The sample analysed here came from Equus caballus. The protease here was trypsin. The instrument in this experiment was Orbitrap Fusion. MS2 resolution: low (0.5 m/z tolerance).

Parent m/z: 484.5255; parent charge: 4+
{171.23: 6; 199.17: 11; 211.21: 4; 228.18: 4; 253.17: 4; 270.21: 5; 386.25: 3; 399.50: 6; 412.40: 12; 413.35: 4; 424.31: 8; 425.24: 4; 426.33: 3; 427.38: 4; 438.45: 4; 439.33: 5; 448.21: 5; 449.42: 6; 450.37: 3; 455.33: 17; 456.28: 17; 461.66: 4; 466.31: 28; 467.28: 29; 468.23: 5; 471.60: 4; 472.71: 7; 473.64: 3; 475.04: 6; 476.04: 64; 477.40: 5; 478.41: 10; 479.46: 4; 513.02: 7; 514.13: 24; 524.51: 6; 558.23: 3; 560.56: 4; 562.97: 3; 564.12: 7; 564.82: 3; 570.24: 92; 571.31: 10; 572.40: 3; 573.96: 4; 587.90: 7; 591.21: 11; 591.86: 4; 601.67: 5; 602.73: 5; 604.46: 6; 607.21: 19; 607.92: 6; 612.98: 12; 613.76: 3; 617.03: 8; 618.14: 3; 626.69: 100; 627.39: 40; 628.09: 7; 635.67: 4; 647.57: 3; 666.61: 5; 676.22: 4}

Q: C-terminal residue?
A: The residue is arginine (R).

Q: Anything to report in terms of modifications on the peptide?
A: No modification to report.

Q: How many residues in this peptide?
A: It contains 16 residues.

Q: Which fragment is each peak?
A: y14^3+ 570.24 | y3 476.04 | y8^2+ 514.13 | b8^2+ 455.33 | y15^3+ 612.98 | y10^3+ or a4 424.31 | y4 604.46 | b2 228.18

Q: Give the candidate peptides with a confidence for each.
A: VQHSTLKDPLIVKWDR
Confidence: secure

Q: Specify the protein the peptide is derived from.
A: Beta-2-microglobulin (B2M, P30441), residues 101 to 116.